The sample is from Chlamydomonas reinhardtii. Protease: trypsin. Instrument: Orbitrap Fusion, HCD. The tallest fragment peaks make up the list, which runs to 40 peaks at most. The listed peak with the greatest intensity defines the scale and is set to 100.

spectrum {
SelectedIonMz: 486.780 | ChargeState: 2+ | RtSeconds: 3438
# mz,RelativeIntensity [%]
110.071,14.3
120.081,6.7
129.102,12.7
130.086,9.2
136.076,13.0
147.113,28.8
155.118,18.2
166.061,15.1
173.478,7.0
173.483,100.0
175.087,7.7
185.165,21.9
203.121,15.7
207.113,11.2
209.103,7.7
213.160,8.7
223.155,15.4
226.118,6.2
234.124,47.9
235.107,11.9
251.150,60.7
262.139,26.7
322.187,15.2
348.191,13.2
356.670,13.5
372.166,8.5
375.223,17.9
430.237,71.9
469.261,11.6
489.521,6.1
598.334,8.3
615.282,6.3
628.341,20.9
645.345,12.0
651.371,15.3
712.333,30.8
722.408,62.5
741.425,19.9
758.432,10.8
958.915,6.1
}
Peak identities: 110.071 is imm. H; 129.102 is y1-H2O; 130.086 is y1-NH3; 136.076 is imm. Y; 147.113 is y1; 207.113 is int AY-CO; 209.103 is int HA; 223.155 is a2; 234.124 is b4-H2O++; 235.107 is int AY; 251.150 is b2; 262.139 is y2; 322.187 is b3; 348.191 is int AYL; 372.166 is int HAY; 375.223 is y3; 430.237 is y7++; 598.334 is b5; 651.371 is y5; 722.408 is y6
Potential peptides:
1. LHAYLLDK | 0.99
PTMs: none | Molecular formula: C46H73N11O12 | Calculated mass: 971.5440 Da | Explained intensity: 58% | Protein match: Nucleolar protein 56 (CHLRE_12g525200v5, A0A2K3D4E7) | Residues: 283-290 | Species: Chlamydomonas reinhardtii | Measured neutral mass: 971.545 Da